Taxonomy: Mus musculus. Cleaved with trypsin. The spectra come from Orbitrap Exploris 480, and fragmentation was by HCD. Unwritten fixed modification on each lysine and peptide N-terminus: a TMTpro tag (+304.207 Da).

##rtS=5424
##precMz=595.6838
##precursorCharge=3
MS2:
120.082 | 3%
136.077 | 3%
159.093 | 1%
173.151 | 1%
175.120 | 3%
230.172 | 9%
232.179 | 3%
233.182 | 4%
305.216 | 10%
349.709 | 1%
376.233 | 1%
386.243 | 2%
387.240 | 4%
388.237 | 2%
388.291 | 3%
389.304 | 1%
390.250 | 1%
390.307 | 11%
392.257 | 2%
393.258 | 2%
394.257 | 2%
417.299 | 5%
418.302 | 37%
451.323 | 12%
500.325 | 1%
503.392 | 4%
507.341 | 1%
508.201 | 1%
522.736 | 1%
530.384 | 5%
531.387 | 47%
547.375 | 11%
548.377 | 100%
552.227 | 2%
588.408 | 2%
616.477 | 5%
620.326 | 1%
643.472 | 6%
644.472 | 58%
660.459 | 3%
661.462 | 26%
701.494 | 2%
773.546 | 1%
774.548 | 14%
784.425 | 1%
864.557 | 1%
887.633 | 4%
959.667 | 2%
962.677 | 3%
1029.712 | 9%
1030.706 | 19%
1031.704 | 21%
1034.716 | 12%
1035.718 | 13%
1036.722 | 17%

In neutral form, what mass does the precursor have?
Using (m/z − 1.00728) × 3, the mass is 1784.030 Da.

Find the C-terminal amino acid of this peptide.
Residue: lysine (K).

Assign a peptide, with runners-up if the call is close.
LLGLYHSMDK (very high)

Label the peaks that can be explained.
b2 531.387
b1 418.302
y1 451.323
a1 390.307
whole tag 305.216
a2 503.392
Imm-Y 136.077
b4 701.494
b3 588.408
b5 864.557
y4 784.425

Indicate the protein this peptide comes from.
N-alpha-acetyltransferase 25, NatB auxiliary subunit (Naa25, Q8BWZ3), residues 423 to 432.

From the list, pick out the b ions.
b1, b2, b3, b4 and b5.

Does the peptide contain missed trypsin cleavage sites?
Zero missed sites.